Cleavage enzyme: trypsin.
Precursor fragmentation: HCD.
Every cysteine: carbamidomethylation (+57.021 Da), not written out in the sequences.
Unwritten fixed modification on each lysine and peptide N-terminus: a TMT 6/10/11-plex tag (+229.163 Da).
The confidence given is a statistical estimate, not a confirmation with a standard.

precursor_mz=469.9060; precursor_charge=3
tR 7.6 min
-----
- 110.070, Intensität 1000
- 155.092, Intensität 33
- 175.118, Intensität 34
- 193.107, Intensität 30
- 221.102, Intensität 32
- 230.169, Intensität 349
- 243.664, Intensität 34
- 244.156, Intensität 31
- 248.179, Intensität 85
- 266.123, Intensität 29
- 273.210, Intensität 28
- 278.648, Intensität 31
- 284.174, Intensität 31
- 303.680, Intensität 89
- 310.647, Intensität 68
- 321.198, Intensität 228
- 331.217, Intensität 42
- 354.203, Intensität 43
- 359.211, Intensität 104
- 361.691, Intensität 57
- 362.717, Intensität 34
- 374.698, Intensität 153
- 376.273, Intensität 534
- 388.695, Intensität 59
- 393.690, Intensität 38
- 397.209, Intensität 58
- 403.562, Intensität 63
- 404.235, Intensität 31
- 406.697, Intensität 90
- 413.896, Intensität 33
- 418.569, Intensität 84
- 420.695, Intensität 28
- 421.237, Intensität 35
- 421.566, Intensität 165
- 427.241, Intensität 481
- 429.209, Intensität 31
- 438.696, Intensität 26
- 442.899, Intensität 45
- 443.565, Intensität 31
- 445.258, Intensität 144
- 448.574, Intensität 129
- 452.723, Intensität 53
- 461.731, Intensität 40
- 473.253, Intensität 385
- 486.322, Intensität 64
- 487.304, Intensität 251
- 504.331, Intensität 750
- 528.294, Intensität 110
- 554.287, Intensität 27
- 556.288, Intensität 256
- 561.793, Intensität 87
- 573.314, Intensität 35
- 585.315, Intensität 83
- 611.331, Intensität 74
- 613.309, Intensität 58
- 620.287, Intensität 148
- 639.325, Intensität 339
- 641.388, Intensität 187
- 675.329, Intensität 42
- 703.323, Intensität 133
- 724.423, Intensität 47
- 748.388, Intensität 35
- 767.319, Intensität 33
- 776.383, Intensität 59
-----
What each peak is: 376.273 [y1], 504.331 [y2], 641.388 [y3], 321.198 [y3++], 359.211 [b1], 473.253 [b2], 620.287 [b3], 767.319 [b4], 486.322 [y2-H2O], 487.304 [y2-NH3], 244.156 [y2-NH3++], 724.423 [y4-CH4SO], 556.288 [b3-CH4SO], 703.323 [b4-CH4SO], 331.217 [a1], 445.258 [a2], 448.574 [p-CH4SO+++], 266.123 [int. HQ], 110.070 [imm. H], 230.169 [tag ion]
Call: ENM[Oxidation]M[Oxidation]HQK - 99%
Formula: C52[13C]8H100N14[15N]2O18S2 | Precursor error: -6.4 ppm | Share of listed intensity explained: 61% | Cleavages seen: 6 of 6 | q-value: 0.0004 | Observed mass: 1406.696 Da